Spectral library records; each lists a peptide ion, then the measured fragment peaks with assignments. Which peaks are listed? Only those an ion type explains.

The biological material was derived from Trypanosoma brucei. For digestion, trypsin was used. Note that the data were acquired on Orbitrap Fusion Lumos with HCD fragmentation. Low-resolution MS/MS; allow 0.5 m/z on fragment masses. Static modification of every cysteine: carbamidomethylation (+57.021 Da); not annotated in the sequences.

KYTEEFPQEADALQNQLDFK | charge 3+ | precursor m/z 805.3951
294.3  557 "y2"
409.3  408 "y3"
522.4  366 "y4"
633.4  239 "b5-H2O or y5-NH3"
651.4  420 "b5"
764.5  483 "y6"
770.5  266 "a6"
780.5  237 "b6-H2O"
798.5  1000 "b6"
799.5  482 "b6 iso1"
892.6  376 "y7"
1005.6  299 "y8"
1023.6  323 "b8"
1191.7  250 "y10"
Probability correct: 0.99

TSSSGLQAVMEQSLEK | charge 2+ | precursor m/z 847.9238
147.2  463 "y1"
171.1  428 "b2-H2O"
189.2  311 "b2"
258.2  762 "b3-H2O"
276.2  345 "y2 or b3"
345.2  375 "b4-H2O"
389.3  429 "y3"
402.2  280 "b5-H2O"
458.2  273 "y4-H2O"
476.3  632 "y4"
515.3  335 "b6-H2O"
604.5  505 "y5"
733.4  528 "y6"
864.5  1000 "y7"
865.5  431 "y7 iso1"
963.6  752 "y8"
964.6  334 "y8 iso1"
1034.6  992 "y9"
1035.6  525 "y9 iso1"
1162.6  551 "y10"
1163.6  365 "y10 iso1"
1332.7  290 "y12"
Probability correct: 0.99

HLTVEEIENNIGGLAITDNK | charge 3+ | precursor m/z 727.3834
226.4  189 "b4++"
244.3  172 "y2-NH3"
251.3  417 "b2"
261.4  364 "y2"
352.4  133 "b3"
376.4  194 "y3"
412.2  207 "b7++"
451.4  150 "b4"
477.4  604 "y4"
478.3  130 "y4 iso1"
580.5  265 "b5"
590.5  477 "y5 or b10++"
661.5  309 "y6"
691.4  148 "b6-H2O"
709.5  970 "b6"
710.4  377 "b6 iso1"
804.5  139 "b7-H2O"
822.6  448 "b7"
823.5  216 "b7 iso1"
831.6  163 "y8"
888.6  1000 "y9"
889.6  472 "y9 iso1"
951.6  332 "b8"
952.6  170 "b8 iso1"
1065.6  193 "b9"
1066.6  133 "b9 iso1"
1179.7  306 "b10"
1180.6  236 "b10 iso1"
Probability correct: 0.99

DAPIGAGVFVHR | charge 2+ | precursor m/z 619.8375
120.1  236 "imm F"
159.1  142 "a2"
175.2  239 "y1"
187.2  108 "b2"
284.2  234 "b3"
312.2  102 "y2"
411.3  86 "y3"
526.8  146 "y10++"
558.3  175 "y4"
657.4  74 "y5"
714.5  277 "y6"
715.4  111 "y6 iso1"
785.5  163 "y7"
786.6  73 "y7 iso1"
842.6  1000 "y8"
843.5  422 "y8 iso1"
955.6  240 "y9"
956.6  123 "y9 iso1"
1052.6  89 "y10"
Probability correct: 0.99

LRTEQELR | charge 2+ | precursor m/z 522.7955
158.1  223 "y1-NH3"
175.1  681 "y1"
253.2  470 "b2-NH3"
270.2  123 "b2"
271.2  144 "y2-NH3"
288.2  1000 "y2"
379.3  84 "b6++ or y6-H2O++"
466.4  126 "y7++"
500.5  314 "b4"
501.4  93 "b4 iso1"
514.2  340 "parent-H2O++"
545.3  229 "y4"
628.4  240 "b5"
674.4  158 "y5"
740.4  95 "b6-NH3"
757.5  891 "b6"
758.5  384 "b6 iso1"
775.4  606 "y6"
776.4  263 "y6 iso1"
842.5  151 "a7"
870.5  158 "b7"
914.5  190 "y7-NH3"
915.6  101 "y7-NH3 iso1"
Probability correct: 0.99